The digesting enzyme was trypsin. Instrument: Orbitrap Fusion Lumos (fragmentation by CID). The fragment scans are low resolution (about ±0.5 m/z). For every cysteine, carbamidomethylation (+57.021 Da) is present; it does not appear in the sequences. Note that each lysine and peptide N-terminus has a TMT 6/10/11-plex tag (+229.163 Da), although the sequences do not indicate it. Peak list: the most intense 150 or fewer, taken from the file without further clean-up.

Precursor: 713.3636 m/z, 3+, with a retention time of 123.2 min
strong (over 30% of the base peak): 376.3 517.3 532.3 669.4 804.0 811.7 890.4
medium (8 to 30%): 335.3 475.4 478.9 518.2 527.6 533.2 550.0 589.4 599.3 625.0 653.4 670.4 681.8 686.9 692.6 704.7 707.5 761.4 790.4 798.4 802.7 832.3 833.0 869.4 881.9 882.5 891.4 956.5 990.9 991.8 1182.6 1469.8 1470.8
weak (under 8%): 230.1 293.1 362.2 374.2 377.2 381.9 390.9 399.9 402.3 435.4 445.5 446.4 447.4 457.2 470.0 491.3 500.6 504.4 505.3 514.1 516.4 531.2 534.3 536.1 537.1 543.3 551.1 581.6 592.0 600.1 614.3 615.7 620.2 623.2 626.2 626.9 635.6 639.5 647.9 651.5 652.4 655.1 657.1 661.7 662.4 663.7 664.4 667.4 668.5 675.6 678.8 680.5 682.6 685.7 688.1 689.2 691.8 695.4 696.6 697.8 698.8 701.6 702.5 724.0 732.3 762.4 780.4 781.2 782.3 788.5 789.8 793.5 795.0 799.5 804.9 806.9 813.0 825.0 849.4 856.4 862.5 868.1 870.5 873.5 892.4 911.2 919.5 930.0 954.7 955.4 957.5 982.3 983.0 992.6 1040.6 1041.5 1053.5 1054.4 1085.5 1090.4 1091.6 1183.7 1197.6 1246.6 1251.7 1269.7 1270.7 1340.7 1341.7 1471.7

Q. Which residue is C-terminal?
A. Lysine, K.

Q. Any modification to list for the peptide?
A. None.

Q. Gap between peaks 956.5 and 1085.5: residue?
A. The separation is 129.0, consistent with glutamate (E) at residue mass 129.0.

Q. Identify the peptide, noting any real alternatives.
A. ATDPFEYESAEHGVK
Probability correct: 0.99

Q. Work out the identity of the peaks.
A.
335.3 → y4++
376.3 → y1
377.2 → y1 iso1
402.3 → b2
475.4 → y2
478.9 → y7++
517.3 → b3
518.2 → b3 iso1
527.6 → b7++
532.3 → y3
533.2 → y3 iso1
543.3 → y8++
614.3 → b4
625.0 → y9++
669.4 → y4
670.4 → y4 iso1
707.5 → parent-H2O+++
761.4 → b5
762.4 → b5 iso1
798.4 → y5
799.5 → y5 iso1
804.0 → b12++
811.7 → y12++
832.3 → b13++
869.4 → y6 or y13++
881.9 → b14++
890.4 → b6
891.4 → b6 iso1
956.5 → y7
957.5 → y7 iso1
1053.5 → b7
1054.4 → b7 iso1
1085.5 → y8
1182.6 → b8
1183.7 → b8 iso1
1469.8 → b11
1470.8 → b11 iso1